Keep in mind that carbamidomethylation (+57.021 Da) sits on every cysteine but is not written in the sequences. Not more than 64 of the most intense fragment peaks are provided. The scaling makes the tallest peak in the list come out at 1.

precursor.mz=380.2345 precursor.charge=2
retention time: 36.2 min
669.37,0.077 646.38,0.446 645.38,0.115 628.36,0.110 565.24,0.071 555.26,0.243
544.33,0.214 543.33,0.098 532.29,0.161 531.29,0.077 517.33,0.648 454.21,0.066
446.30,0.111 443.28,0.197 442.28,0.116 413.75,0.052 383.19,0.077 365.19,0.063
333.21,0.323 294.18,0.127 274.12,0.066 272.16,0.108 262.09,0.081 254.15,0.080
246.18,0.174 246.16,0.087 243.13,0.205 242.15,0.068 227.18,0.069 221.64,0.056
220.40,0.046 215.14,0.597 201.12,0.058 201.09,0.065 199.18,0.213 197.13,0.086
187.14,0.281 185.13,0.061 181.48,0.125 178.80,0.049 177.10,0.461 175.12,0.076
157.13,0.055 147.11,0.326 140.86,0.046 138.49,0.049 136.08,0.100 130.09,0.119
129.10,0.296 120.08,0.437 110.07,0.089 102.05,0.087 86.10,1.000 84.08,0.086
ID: LEALSVK (0.99)
Mods: none
Calculated mass: 758.4538 Da
Precursor mass error: +0.8 ppm
Matched intensity: 52%
Bond coverage: 6 of 6
Measured neutral mass: 758.454 Da
Stretches of unproven order: none
Annotation: y1 at 147.11, y2 at 246.18, y3 at 333.21, y4 at 446.30, y5 at 517.33, y6 at 646.38, b2 at 243.13, y1-H2O at 129.10, y1-NH3 at 130.09, y6-H2O at 628.36, a2 at 215.14, internal AL-CO at 157.13, internal AL at 185.13, internal EA at 201.09, internal LS at 201.12, K-NH3 immonium at 84.08, L/I immonium at 86.10, E immonium at 102.05

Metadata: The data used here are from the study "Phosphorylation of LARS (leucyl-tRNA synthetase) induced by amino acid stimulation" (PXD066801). Organism(s): Homo sapiens. Sample details: strain: HEK293T; material: cells; genotype: overexpression of FLAG-tagged LARS; extract: anti-FLAG affinity purification, in-gel digest of LARS band. Cleaved with trypsin. What were the spectra measured on? Orbitrap Eclipse.